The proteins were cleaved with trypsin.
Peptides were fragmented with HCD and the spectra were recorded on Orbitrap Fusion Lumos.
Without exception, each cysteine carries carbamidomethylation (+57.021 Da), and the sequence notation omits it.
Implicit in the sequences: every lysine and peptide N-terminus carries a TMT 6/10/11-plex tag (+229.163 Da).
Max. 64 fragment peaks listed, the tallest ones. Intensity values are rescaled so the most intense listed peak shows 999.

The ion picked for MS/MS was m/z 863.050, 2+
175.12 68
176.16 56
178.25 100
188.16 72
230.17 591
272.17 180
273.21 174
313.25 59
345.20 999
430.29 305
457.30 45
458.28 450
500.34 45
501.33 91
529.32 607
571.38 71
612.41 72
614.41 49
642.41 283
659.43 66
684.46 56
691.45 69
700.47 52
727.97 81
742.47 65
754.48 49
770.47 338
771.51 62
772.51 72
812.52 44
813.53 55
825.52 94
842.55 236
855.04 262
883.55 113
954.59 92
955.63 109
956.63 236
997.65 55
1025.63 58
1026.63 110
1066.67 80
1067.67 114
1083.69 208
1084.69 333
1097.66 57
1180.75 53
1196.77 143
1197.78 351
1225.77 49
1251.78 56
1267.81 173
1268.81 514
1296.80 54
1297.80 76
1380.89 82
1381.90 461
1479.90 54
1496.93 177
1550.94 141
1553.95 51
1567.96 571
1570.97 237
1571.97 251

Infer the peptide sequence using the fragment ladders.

Neutral mass 1724.085 Da (precursor m/z 863.050, 2+).

Reading the y ions from the C-terminus, with water plus a proton (19.018) as the start:
y1 175.12: +156.10 = R
y2 272.17: +97.05 = P
y4 700.47: +428.30 = maybe A + K(+229.16); order not shown
y5 771.51: +71.04 = A
y6 842.55: +71.04 = A
y7 955.63: +113.08 = L/I
y8 1083.69: +128.06 = Q
y9 1196.77: +113.08 = L/I
y10 1267.81: +71.04 = A
y11 1380.89: +113.08 = L/I
MH+ - last y ion: 344.20 = D with the terminal +229.16

Start at 1.007 (a proton) and follow the b series from the N-terminus:
b1 345.20: +344.19 = D with the terminal +229.16
b2 458.28: +113.08 = L/I
b3 529.32: +71.04 = A
b4 642.41: +113.09 = L/I
b5 770.47: +128.06 = Q
b6 883.55: +113.08 = L/I
b7 954.59: +71.04 = A
b8 1025.63: +71.04 = A

So far the sequence reads DLALQLAA{428.30}PR, with masses in place of the unread parts. I and L are not distinguished.

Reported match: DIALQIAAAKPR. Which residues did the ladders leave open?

- AK(tmt): calculated 428.295, observed 428.30
Peptide mass: 1724.071 Da (calculated).

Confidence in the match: very high, 99%
Annotated peaks:
175.12: y1
230.17: intact tag
272.17: y2
345.20: b1
430.29: a2
458.28: b2
500.34: internal AAK
501.33: a3
529.32: b3
571.38: internal AAAK
612.41: y3-NH3
614.41: a4
642.41: b4
700.47: y4
742.47: a5
754.48: y5-NH3
770.47: b5
771.51: y5
825.52: y6-NH3
842.55: y6
883.55: b6
954.59: b7
955.63: y7
1025.63: b8
1066.67: y8-NH3
1083.69: y8
1196.77: y9
1267.81: y10
1380.89: y11